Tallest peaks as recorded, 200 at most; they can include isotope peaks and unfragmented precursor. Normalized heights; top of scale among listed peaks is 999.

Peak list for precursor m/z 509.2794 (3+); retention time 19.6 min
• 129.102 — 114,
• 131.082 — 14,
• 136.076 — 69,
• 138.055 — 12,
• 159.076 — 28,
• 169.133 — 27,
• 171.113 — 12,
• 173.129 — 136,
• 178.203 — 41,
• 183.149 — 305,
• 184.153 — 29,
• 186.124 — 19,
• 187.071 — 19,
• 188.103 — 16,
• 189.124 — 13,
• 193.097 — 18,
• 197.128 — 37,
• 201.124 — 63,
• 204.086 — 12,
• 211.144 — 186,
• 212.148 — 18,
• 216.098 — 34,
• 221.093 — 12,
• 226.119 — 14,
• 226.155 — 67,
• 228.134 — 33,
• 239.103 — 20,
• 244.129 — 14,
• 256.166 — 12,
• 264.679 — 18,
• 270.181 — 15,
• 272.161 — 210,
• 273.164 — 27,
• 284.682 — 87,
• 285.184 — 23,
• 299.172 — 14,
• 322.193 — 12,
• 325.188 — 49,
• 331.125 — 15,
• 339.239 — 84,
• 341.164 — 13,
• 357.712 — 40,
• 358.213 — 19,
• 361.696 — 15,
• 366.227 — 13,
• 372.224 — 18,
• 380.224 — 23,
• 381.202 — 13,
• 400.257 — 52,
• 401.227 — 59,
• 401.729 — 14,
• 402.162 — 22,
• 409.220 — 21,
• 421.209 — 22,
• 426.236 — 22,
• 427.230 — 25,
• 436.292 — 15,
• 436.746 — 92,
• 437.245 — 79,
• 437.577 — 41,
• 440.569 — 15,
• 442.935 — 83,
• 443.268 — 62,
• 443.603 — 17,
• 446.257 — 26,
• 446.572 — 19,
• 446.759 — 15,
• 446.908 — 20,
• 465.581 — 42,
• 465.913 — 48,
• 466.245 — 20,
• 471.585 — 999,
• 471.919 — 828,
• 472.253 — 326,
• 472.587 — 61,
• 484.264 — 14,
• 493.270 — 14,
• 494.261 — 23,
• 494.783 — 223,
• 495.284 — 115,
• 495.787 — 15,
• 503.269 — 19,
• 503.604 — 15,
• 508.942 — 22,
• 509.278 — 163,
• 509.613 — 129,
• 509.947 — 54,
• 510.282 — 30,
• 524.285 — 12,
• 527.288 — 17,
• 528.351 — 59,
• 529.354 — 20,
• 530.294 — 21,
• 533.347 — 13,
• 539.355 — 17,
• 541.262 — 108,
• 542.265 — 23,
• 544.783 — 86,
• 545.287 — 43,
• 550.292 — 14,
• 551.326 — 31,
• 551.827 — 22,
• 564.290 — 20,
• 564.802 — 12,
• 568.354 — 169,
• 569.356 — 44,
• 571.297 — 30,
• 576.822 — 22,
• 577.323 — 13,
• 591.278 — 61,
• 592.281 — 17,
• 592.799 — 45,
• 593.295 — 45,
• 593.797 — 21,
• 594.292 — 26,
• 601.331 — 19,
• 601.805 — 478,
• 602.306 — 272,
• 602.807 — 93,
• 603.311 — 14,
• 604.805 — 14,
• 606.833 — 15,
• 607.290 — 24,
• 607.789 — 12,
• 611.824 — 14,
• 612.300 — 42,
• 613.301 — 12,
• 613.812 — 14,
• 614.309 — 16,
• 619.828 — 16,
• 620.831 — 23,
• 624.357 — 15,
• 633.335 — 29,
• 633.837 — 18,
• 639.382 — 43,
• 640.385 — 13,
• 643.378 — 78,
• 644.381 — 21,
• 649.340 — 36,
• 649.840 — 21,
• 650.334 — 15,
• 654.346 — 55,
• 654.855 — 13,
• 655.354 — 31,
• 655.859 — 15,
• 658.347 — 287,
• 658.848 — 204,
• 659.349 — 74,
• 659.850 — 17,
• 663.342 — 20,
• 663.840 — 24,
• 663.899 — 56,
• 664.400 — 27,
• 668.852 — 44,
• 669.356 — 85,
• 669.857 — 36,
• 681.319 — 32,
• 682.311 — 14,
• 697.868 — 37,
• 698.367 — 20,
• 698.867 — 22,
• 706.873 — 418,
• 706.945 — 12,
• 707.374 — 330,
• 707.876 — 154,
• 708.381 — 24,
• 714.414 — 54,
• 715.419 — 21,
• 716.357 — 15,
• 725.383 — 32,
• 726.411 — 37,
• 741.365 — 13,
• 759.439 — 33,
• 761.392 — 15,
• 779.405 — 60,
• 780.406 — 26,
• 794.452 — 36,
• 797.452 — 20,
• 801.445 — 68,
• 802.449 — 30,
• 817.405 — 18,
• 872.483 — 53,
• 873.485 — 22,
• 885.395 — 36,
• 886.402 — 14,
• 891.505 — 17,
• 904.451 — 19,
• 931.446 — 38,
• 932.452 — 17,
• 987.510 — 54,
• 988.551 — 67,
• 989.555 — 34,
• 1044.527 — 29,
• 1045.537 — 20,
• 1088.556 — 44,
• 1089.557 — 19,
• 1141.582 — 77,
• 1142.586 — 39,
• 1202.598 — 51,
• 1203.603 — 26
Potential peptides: {"IPINTDASADKKPVG": 0.99}
Modifications: none | Calculated mass: 1524.8148 Da | Error: +1.0 ppm | Matched intensity: 67% | Bond coverage: 12 of 14 | Protein: NTMC2Type1.2 protein (NTMC2Type1.2, A0JJX1) | Measured neutral mass: 1524.816 Da | Residues the ladder does not order: P13-G15
Ion assignments: int(AS-CO) (131.082); int(AS) (159.076); int(PV-CO) (169.133); a2 (183.149); a2 isotope (184.153); int(DA) (187.071); int(NT-CO) (188.103); int(PV) (197.128); b2 (211.144); b2 isotope (212.148); int(NT) (216.098); int(KP) (226.155); int(IN) (228.134); int(DK) (244.129); y5-NH3 2+ (256.166); y5 2+ (264.679); y3 (272.161); y3 isotope (273.164); y6 2+ (322.193); int(PIN) (325.188); int(NTD) (331.125); y7 2+ (357.712); y7 2+ isotope (358.213); int(DKK) (372.224); y4 (400.257); y8 2+ (401.227); y8 2+ isotope (401.729); int(NTDA) (402.162); int(PINT) (426.236); y9 2+ (436.746); y9 2+ isotope (437.245); y14 3+ (471.585); y14 3+ isotope (471.919); y14 3+ 2nd isotope (472.253); y14 3+ 3rd isotope (472.587); y10 2+ (494.261); p 3+ (509.278); p 3+ isotope (509.613); p 3+ 2nd isotope (509.947); p 3+ 3rd isotope (510.282); y5 (528.351); y5 isotope (529.354); int(PINTD) (541.262); int(PINTD) isotope (542.265); y11 2+ (544.783); y11 2+ isotope (545.287); y12-H2O 2+ (592.799); y12 2+ (601.805); y12 2+ isotope (602.306); y12 2+ 2nd isotope (602.807); y12 2+ 3rd isotope (603.311); int(PINTDA) (612.300); int(PINTDA) isotope (613.301); y6 (643.378); y6 isotope (644.381); y13-H2O 2+ (649.340); y13-H2O 2+ isotope (649.840); b6 (654.346); b6 isotope (655.354); y13 2+ (658.347); y13 2+ isotope (658.848); y13 2+ 2nd isotope (659.349); y13 2+ 3rd isotope (659.850); y14-H2O 2+ (697.868); y14-H2O 2+ isotope (698.367); y14-H2O 2+ 2nd isotope (698.867); y14 2+ (706.873); y14 2+ isotope (707.374); y14 2+ 2nd isotope (707.876); y14 2+ 3rd isotope (708.381); y7 (714.414); y7 isotope (715.419); b7 (725.383); y8 (801.445); y8 isotope (802.449); y9 (872.483); y9 isotope (873.485); y10 (987.510); y11 (1088.556); y11 isotope (1089.557); y12 (1202.598); y12 isotope (1203.603)
Likely also present: TVPKIPPPEPAKPR [z=3] - b2 (201.124); b5 (539.355); y5 (568.354); y7 (794.452); y8 (891.505)

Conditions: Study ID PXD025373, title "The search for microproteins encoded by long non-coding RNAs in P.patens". Sample source (organism): Physcomitrium patens. Conditions of this sample: material: gametophore; extract: endogenous peptides. Undigested sample; no protease applied. Acquisition: HCD on Q Exactive HF.